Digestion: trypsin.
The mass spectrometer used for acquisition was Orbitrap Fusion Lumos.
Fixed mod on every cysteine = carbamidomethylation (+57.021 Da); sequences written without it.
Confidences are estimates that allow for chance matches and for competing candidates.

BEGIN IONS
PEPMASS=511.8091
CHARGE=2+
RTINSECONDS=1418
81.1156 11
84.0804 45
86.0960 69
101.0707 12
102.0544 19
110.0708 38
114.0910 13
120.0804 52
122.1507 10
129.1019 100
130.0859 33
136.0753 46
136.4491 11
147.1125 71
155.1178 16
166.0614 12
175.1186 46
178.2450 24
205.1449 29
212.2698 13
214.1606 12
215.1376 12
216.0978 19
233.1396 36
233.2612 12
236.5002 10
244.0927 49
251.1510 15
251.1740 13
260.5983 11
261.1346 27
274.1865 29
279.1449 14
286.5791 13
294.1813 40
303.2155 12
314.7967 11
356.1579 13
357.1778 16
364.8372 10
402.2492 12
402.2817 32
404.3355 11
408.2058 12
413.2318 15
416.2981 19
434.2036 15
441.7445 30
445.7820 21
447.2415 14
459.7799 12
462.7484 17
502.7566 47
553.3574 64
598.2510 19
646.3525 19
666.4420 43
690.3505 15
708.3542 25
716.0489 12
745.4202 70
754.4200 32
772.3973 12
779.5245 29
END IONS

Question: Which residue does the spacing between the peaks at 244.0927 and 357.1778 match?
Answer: The residue mass of leucine or isoleucine (L/I) is 113.0841, which matches the gap of 113.0851.

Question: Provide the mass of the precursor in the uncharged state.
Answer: M = (m/z − 1.00728) × 2 = 1021.604 Da.

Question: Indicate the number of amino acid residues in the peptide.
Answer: It contains 8 residues.

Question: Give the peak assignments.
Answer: imm. K-NH3 (84.08), imm. L/I (86.10), imm. E (102.05), imm. H (110.07), y1+ (175.12), a2+ (216.10), b2+ (244.09), y2+ (303.22), b3+ (357.18), y3+ (416.30), y7-H2O++ (445.78), y4+ (553.36), y5+ (666.44), y6+ (779.52)

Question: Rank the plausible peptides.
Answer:
- NELLHLKR (0.99)

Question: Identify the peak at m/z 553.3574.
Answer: The signal at m/z 553.3574 corresponds to y4+, namely the last 4 residues (HLKR), charge 1+.